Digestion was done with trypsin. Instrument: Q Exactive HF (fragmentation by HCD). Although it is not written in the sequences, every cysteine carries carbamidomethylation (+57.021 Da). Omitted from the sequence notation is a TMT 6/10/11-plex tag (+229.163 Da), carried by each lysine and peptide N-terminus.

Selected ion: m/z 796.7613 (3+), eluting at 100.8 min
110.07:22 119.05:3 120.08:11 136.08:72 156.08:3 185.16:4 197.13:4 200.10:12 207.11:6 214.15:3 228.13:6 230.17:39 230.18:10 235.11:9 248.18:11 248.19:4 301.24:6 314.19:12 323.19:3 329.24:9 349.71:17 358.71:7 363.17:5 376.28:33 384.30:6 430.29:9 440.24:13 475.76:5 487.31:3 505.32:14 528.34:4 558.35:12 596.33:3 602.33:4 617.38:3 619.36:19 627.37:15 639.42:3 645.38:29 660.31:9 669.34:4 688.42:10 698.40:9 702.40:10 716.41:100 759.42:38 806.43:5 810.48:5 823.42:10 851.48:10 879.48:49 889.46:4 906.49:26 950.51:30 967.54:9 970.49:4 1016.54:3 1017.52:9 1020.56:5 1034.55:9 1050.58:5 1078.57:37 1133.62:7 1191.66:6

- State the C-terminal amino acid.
  That is lysine (K).

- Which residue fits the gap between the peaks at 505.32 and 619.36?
  Delta = 114.04; match: asparagine (N) (residue mass 114.04).

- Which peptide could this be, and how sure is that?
    VTQSAYAQIVQFGM[Oxidation]NEK - 0.99

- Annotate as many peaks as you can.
  120.08 → imm F
136.08 → imm Y
200.10 → int(AQ)
207.11 → int(AY-CO)
228.13 → int(VQ)
230.17 → whole tag
235.11 → int(AY)
301.24 → a1
329.24 → b1
363.17 → int(YAQ)
376.28 → y1
430.29 → b2
487.31 → y2-H2O
505.32 → y2
558.35 → b3
602.33 → y3-NH3
617.38 → a4
619.36 → y3
627.37 → b4-H2O
645.38 → b4
688.42 → a5
698.40 → b5-H2O
702.40 → y4-CH4SO
716.41 → b5
759.42 → y5-CH4SO
823.42 → y5
851.48 → a6
879.48 → b6
906.49 → y6-CH4SO
950.51 → b7
970.49 → y6
1034.55 → y7-CH4SO
1050.58 → a8
1078.57 → b8
1133.62 → y8-CH4SO
1191.66 → b9

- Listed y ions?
  y1, y2, y3, y5 and y6.

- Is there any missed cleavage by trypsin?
  No site was missed.

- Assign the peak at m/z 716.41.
  Peak at m/z 716.41, assigned b5: the first 5 residues (VTQSA), charge 1+.

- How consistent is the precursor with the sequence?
  Referenced to the computed m/z of 796.7593, the error is +2.5 ppm.